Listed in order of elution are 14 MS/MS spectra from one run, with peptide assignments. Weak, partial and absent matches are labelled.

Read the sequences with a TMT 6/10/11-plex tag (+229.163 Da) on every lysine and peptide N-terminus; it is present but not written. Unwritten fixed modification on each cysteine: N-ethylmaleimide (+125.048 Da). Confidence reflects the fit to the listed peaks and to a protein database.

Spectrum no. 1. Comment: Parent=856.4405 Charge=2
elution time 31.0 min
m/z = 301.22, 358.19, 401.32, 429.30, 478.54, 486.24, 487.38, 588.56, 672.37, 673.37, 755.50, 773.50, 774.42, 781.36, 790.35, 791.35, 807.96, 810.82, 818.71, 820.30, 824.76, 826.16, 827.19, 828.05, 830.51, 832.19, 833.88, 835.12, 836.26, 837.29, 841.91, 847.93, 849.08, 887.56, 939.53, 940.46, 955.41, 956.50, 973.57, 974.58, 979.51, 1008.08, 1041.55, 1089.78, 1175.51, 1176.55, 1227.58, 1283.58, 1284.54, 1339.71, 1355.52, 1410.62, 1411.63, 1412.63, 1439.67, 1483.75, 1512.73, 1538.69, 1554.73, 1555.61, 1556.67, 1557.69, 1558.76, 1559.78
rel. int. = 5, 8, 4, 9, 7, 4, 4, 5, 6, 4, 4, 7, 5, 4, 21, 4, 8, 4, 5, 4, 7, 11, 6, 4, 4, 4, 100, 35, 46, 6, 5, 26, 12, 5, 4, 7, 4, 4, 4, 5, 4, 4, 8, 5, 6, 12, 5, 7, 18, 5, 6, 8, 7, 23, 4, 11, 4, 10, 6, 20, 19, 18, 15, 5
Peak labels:
826.16,y8+
939.53,y9+
1283.58,y13+
301.22,b1+
358.19,b2+
429.30,b3+
486.24,b4+
672.37,b6+
773.50,b7+
973.57,b9+
1175.51,b11+
755.50,b7-H2O+
955.41,b9-H2O+
401.32,a3+
827.19,y8+ M+1
Best hit: AGAGS(fo)ATLSMAYAGAR - less likely

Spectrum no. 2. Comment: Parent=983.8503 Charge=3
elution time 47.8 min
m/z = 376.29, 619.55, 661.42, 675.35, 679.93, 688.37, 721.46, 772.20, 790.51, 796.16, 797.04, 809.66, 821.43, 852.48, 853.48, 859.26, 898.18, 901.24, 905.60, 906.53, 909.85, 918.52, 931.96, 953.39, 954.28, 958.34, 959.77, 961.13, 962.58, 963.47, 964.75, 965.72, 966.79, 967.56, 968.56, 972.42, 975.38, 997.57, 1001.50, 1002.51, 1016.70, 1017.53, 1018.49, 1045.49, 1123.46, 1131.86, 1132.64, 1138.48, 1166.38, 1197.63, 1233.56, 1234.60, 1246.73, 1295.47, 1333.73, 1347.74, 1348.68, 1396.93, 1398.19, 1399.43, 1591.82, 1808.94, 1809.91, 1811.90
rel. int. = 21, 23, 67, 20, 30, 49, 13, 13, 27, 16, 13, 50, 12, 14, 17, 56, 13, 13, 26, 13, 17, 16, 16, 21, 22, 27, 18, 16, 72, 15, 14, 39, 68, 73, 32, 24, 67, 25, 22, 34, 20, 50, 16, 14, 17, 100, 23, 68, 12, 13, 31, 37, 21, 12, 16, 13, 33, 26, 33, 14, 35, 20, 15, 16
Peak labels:
675.35,y6+
790.51,y7+
918.52,y8+
1017.53,y9+
1233.56,y11+
1591.82,y14+
953.39,y17++
1131.86,y18++
688.37,b4+
1045.49,b5+
679.93,b8++
809.66,b10++
859.26,b11++
909.85,b12++
966.79,b13++
1016.70,b14++
1138.48,b16++
1295.47,b19++
1018.49,y9+ M+1
Best hit: TEIDKPSQ(deam)MQVTDVQDNSISVR - highly likely
Modifications: deamidation on Q8; Protein match: Fibronectin (Fn1, P11276); Taxon: Mus musculus; Order taken from the database: T1-D4, P6-Q8, M9-Q10, N17-I19, S20-R22

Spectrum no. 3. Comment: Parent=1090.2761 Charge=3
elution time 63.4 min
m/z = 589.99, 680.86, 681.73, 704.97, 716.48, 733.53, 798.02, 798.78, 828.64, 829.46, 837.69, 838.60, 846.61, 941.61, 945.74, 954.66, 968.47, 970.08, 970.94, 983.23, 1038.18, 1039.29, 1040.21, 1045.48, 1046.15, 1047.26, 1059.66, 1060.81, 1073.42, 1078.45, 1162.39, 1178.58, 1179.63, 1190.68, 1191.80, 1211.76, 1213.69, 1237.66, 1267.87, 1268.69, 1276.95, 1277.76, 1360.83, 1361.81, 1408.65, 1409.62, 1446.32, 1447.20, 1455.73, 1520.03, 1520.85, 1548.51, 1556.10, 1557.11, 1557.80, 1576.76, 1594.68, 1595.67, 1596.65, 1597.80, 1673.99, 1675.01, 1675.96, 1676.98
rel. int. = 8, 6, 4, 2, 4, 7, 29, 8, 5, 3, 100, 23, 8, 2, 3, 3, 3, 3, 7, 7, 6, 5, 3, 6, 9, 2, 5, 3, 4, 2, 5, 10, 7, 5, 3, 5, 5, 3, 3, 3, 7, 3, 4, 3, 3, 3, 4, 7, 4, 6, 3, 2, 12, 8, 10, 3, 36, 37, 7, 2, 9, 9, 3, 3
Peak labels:
733.53,y2+
846.61,y3+
945.74,y4+
1059.66,y5+
1190.68,y6+
1360.83,y8+
1673.99,y11+
837.69,y11++
1178.58,b6+
589.99,b6++
1408.65,b8+
704.97,b8++
1594.68,b10+
798.02,b10++
954.66,b13++
1211.76,b18++
1060.81,y5+ M+1
1179.63,b6+ M+1
1191.80,y6+ M+1
1361.81,y8+ M+1
1409.62,b8+ M+1
1595.67,b10+ M+1
1675.01,y11+ M+1
Best hit: EKPSYDTEADPSEGLMNVLKK at M+1 - highly likely
Modifications: only the fixed ones; Protein match: Calcyclin-binding protein (Cacybp, Q9CXW3); Taxon: Mus musculus; Order taken from the database: E1-D6, T7-E8, A9-D10, P11-E13, G14-L15

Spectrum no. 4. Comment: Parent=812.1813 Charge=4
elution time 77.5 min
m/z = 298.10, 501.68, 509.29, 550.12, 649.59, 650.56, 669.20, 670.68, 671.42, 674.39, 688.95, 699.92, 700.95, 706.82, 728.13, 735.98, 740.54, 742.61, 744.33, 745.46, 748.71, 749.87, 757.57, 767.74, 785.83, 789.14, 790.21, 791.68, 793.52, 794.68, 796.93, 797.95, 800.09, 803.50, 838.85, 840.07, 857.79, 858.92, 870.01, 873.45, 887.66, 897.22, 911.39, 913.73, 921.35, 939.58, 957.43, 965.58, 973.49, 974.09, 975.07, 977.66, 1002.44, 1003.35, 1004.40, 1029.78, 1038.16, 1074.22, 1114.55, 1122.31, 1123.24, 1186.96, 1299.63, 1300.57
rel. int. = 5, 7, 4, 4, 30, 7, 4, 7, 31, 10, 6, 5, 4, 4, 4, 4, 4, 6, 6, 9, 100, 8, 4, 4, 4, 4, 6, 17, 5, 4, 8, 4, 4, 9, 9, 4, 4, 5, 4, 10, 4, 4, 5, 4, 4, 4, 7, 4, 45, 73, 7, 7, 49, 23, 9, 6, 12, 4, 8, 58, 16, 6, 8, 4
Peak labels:
688.95,y8++
973.49,y13++
649.59,y13+++
1038.16,y14++
1122.31,y16++
748.71,y16+++
791.68,y17+++
674.39,b4+
873.45,b6+
1002.44,b7+
1299.63,b10+
1114.55,b18++
745.46,b5+ or y9++
1003.35,b7+ M+1
1300.57,b10+ M+1
Best hit: IESDAQEPAEPEDDLDIMLGNKK at M+1 - highly likely
Modifications: only the fixed ones; Protein match: Eukaryotic translation initiation factor 2 subunit 2 (Eif2s2, Q99L45); Taxon: Mus musculus; Order taken from the database: I1-D4, A5-Q6, P8-A9, P11-L15, D16-M18, L19-K23

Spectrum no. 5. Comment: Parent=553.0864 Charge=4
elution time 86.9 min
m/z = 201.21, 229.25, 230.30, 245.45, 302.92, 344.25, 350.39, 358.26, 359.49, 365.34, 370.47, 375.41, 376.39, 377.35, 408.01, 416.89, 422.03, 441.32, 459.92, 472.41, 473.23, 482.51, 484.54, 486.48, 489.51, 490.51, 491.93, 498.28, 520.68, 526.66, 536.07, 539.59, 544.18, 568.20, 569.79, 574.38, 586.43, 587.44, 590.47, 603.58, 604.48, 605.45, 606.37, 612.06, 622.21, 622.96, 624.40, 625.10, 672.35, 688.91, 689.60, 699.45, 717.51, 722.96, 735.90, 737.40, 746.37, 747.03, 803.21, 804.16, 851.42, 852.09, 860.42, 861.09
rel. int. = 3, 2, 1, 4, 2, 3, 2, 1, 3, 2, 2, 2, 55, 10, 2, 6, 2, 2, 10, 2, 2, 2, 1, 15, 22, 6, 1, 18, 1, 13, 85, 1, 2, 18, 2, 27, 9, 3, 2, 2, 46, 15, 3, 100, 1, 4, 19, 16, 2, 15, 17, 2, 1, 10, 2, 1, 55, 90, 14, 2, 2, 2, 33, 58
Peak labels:
376.39,y1+
489.51,y2+
245.45,y2++
604.48,y3+
302.92,y3++
416.89,y5++
422.03,b4++
486.48,b5++
568.20,b6++
624.40,b7++
688.91,b8++
746.37,b9++
803.21,b10++
860.42,b11++
586.43,y3-H2O+
699.45,y4-H2O+
377.35,y1+ M+1
490.51,y2+ M+1
605.45,y3+ M+1
Best hit: KAALEYLEDIDLK at M+1 - almost certain
Modifications: only the fixed ones; Protein match: Peroxiredoxin-like 2A (Prxl2a, Q9CYH2); Taxon: Mus musculus; Order taken from the database: K1-L4

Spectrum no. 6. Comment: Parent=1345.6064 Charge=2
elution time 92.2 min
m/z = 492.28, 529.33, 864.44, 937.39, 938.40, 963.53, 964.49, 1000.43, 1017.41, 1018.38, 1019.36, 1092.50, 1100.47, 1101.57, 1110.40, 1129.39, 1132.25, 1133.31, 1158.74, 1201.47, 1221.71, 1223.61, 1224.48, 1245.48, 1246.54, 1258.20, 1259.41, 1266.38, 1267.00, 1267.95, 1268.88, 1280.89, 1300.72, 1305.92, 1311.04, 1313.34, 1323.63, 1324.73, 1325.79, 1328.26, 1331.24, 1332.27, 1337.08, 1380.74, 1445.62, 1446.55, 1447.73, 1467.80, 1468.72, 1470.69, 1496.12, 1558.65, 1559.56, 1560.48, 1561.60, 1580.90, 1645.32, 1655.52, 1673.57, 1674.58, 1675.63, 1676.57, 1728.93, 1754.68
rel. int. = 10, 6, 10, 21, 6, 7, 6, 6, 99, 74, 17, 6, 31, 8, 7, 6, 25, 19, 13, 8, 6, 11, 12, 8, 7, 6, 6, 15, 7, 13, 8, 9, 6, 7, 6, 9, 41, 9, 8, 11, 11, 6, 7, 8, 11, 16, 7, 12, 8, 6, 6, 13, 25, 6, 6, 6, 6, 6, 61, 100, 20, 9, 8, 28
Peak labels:
1017.41,y9+
1132.25,y10+
1245.48,y11+
529.33,b3+
1129.39,b7+
1331.24,b9+
1445.62,b10+
1558.65,b11+
1673.57,b12+
1000.43,y9-NH3+
1313.34,b9-H2O+
1655.52,b12-H2O+
1018.38,y9+ M+1
1133.31,y10+ M+1
1246.54,y11+ M+1
1332.27,b9+ M+1
Best hit: EGICGSCAMNIN(deam)GGNTLACTR - more likely than not

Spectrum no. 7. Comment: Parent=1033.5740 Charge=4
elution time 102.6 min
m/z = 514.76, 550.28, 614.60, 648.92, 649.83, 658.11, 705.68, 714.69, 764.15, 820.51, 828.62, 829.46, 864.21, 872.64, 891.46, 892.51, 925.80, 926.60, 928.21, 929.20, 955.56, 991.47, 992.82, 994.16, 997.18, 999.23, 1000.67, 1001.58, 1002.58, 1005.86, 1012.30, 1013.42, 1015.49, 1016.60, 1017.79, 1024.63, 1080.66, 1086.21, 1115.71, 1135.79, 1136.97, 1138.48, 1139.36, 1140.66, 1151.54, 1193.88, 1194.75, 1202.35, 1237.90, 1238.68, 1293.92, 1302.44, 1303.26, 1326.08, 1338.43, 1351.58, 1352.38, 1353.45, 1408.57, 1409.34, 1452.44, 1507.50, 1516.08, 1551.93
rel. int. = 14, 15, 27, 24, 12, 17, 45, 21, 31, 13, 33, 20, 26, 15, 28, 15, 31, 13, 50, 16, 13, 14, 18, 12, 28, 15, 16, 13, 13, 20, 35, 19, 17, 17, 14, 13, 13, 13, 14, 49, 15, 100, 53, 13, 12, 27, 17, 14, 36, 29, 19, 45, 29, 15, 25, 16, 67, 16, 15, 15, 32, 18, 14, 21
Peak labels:
1151.54,y10+
925.80,y14++
1138.48,y18++
1202.35,y19++
1237.90,y20++
1302.44,y21++
1408.57,y23++
1516.08,y25++
820.51,b6+
891.46,b7+
514.76,b8++
550.28,b9++
614.60,b10++
658.11,b11++
714.69,b12++
764.15,b13++
828.62,b14++
864.21,b15++
928.21,b16++
1140.66,b20++
1024.63,b18-H2O++
1080.66,y27+++ or y17-H2O++
892.51,b7+ M+1
Best hit: SSLATMAHAQSLVEAQPNVDKLVEDHLAVQSLIR at M+2 - highly likely
Modifications: only the fixed ones; Protein match: 2-oxoglutarate dehydrogenase complex component E1 (Ogdh, Q60597); Taxon: Mus musculus; Order taken from the database: S1-M6, P17-D20, K21-E24, D25-R34

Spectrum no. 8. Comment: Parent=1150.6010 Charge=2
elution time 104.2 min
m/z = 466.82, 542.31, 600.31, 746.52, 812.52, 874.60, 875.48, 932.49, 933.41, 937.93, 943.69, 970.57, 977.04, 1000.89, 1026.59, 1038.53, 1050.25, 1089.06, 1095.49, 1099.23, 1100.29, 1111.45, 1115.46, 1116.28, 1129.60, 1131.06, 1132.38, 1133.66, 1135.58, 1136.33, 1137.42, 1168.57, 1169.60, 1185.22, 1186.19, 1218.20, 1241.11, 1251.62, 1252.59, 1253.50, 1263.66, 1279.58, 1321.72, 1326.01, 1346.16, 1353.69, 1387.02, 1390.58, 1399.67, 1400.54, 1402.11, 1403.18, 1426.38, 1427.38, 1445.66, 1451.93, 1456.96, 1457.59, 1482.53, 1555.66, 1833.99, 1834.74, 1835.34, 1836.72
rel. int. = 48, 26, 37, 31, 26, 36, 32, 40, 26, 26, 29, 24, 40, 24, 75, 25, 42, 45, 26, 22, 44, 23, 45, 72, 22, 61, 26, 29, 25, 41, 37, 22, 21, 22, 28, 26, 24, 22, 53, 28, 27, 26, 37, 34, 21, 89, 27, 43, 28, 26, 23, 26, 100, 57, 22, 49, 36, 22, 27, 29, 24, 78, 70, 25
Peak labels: none made
Best hit: none found

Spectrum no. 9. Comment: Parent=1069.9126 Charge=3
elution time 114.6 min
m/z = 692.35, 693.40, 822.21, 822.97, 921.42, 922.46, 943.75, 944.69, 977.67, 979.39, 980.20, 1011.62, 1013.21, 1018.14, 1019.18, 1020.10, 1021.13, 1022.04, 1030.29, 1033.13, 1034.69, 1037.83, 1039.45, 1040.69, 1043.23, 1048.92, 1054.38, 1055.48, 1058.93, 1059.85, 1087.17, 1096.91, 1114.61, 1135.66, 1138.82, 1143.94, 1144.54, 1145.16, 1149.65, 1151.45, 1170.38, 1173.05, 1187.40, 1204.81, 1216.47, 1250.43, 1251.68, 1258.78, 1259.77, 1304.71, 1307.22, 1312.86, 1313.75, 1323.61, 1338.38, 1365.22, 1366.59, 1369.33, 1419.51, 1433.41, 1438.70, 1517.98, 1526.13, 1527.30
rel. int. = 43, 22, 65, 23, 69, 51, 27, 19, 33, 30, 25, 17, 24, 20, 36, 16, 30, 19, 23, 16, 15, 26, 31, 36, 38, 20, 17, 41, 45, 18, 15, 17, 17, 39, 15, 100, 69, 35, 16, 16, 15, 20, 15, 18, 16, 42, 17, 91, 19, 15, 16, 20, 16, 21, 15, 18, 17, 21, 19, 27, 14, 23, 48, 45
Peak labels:
692.35,y6+
921.42,y9+
1149.65,y11+
1250.43,y12+
1019.18,y17++
1312.86,y22++
1369.33,y23++
1433.41,y24++
1040.69,b7+
979.39,b13++
1030.29,b14++
1143.94,b16++
1173.05,b17++
1258.78,b19++
1365.22,b21++
1438.70,b22++
1021.13,b14-H2O++
693.40,y6+ M+1
922.46,y9+ M+1
Best hit: LQLN(deam)IVEMKDENATLDGGDVLFTGR - about even / LQLNIVEMKDEN(deam)ATLDGGDVLFTGR - less likely / LQ(deam)LNIVEMKDENATLDGGDVLFTGR - less likely
The fragments leave the site open.
Protein match: N(G),N(G)-dimethylarginine dimethylaminohydrolase 1 (Ddah1, Q9CWS0); Taxon: Mus musculus

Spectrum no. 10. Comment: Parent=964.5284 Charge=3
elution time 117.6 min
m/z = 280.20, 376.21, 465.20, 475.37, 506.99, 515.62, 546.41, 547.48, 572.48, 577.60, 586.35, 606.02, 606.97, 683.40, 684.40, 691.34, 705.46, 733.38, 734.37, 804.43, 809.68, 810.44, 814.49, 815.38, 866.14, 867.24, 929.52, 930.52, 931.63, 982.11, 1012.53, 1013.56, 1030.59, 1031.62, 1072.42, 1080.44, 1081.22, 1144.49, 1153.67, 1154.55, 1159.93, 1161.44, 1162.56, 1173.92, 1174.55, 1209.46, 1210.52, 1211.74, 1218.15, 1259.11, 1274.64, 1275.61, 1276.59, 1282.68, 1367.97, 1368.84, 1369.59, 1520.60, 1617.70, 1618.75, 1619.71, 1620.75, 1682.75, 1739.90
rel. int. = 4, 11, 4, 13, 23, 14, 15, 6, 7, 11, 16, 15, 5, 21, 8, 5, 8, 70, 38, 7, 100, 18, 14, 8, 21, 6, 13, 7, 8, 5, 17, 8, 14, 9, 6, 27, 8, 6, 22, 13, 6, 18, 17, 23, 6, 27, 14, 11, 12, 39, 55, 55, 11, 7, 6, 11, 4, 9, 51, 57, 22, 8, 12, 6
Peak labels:
376.21,y1+
475.37,y2+
546.41,y3+
683.40,y4+
814.49,y5+
1153.67,y8+
606.02,y9++
1617.70,y14+
809.68,y14++
866.14,y15++
931.63,y16++
982.11,y17++
1080.44,y19++
586.35,b4+
733.38,b5+
929.52,b7+
465.20,b7++
1030.59,b8+
1161.44,b9+
1274.64,b10+
1173.92,b21++
1259.11,b23++
1012.53,b8-H2O+
705.46,a5+
577.60,y8++ or y15+++
547.48,y3+ M+1
684.40,y4+ M+1
734.37,b5+ M+1
815.38,y5+ M+1
930.52,b7+ M+1
1013.56,b8-H2O+ M+1
1154.55,y8+ M+1
1275.61,b10+ M+1
1618.75,y14+ M+1
Best hit: VEGAFPVTMLPGD(-h2o)GVGPELMHAVK - more likely than not

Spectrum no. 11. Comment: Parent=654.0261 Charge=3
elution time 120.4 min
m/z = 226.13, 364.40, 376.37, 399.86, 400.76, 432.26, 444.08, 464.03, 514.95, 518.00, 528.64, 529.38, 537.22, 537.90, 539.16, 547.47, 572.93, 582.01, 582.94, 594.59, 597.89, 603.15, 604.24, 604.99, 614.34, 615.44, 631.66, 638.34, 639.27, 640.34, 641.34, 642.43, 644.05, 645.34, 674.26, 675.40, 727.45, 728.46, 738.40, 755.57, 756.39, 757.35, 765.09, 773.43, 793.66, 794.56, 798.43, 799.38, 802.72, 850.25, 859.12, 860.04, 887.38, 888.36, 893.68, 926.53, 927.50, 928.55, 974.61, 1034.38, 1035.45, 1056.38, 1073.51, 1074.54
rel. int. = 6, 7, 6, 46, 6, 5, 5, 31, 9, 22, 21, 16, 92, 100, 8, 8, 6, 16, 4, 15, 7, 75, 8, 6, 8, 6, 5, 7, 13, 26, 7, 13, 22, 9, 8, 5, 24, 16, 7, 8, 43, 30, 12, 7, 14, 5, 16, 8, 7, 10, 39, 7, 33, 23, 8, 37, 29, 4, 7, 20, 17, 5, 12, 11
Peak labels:
432.26,y4+
529.38,y5+
756.39,y7+
887.38,y8+
1034.38,y9+
518.00,y9++
582.01,y10++
614.34,b4+
727.45,b5+
798.43,b6+
399.86,b6++
926.53,b7+
1073.51,b8+
537.22,b8++
603.15,b9++
765.09,b12++
793.66,b13++
850.25,b14++
893.68,b15++
639.27,y6-H2O+
640.34,y6-NH3+
738.40,y7-H2O+
641.34,y6-NH3+ M+1
799.38,b6+ M+1
888.36,y8+ M+1
Best hit: IVGDLAQFMVQN(-nh3)GLSR - about even / IVGDLAQFMVQ(-nh3)NGLSR - less likely
The fragments leave the site open.

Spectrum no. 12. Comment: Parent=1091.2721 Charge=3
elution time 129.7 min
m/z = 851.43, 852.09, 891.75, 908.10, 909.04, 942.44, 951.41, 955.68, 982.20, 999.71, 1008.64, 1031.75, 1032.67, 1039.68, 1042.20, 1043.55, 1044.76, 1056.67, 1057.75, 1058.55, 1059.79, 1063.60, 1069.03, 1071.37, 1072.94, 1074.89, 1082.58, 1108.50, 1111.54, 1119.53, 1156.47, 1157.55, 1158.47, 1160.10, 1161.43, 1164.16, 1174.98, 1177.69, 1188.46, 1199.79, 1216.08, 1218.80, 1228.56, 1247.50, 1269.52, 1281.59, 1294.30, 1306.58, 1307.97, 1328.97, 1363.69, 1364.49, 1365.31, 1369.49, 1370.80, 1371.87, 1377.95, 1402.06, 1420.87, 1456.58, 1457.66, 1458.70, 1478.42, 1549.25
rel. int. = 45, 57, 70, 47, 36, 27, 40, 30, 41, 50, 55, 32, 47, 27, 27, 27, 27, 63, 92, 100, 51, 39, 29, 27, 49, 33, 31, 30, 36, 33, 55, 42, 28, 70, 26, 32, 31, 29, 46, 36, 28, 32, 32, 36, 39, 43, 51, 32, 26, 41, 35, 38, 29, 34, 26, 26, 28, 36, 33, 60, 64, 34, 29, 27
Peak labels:
1370.80,y12+
1457.66,y13+
1031.75,y19++
1108.50,y21++
1216.08,y23++
955.68,b5+
1056.67,b6+
851.43,b13++
951.41,b15++
1008.64,b16++
1058.55,b17++
1294.30,b20++
1478.42,b24++
1549.25,b26++
1039.68,b6-NH3+
942.44,b15-H2O++
1371.87,y12+ M+1
1458.70,y13+ M+1
Best hit: KLAALTPGFTGADISNVCN(deam)EAALIAAR - about even / KLAALTPGFTGADISN(deam)VCNEAALIAAR - less likely / KLAALTPGFTGADISNVCNEAALIAAR at M+1 - less likely
Protein match: Mitochondrial inner membrane m-AAA protease component AFG3L1 (Afg3l1, Q920A7); Taxon: Mus musculus

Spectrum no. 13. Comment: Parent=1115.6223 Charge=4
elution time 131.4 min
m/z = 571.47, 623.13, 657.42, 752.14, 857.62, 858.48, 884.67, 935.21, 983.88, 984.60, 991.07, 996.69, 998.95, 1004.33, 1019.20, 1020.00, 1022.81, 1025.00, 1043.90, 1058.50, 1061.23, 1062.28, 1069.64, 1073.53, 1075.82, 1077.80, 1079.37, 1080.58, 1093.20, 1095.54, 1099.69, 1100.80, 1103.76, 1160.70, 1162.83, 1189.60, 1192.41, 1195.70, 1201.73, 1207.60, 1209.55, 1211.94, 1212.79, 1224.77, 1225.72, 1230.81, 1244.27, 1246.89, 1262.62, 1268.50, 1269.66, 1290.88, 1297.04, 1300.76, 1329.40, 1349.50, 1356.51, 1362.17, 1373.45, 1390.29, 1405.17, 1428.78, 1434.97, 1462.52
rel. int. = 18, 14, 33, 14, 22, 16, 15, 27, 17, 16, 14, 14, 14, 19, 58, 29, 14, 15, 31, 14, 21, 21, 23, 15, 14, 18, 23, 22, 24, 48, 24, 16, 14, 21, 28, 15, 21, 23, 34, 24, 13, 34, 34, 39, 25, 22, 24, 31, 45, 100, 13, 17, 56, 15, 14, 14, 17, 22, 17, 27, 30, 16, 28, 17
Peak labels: none made
Best hit: unidentified

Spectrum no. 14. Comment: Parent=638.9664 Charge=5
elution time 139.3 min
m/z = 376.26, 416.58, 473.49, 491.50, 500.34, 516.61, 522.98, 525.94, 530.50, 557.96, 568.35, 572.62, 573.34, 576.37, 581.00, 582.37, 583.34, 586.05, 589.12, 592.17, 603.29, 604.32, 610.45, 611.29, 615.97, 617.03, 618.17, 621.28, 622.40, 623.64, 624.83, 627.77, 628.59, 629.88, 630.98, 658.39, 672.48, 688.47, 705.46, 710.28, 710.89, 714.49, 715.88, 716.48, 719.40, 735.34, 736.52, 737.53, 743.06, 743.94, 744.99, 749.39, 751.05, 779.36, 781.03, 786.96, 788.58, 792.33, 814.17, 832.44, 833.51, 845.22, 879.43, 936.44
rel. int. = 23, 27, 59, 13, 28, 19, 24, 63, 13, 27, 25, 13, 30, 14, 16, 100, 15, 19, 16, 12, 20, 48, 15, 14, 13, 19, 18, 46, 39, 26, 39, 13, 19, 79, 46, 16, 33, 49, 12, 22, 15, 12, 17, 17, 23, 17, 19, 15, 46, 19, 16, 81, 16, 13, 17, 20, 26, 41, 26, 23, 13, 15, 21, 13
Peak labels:
688.47,y10++
845.22,y13++
749.39,y19+++
604.32,b4+
719.40,b5+
832.44,b6+
833.51,b6+ M+1
Best hit: FGGIDILVNNASAISLTNTLDTPTKR at M+1 - almost certain
Modifications: only the fixed ones; Order taken from the database: F1-I4, V8-A13, I14-L16, T17-R26

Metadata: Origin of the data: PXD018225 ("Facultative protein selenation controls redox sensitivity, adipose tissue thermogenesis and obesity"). The sample material stems from Mus musculus. For digestion, trypsin was used. These are CID spectra acquired on LTQ Orbitrap Velos. Expect fragment mass errors of up to 0.5 m/z.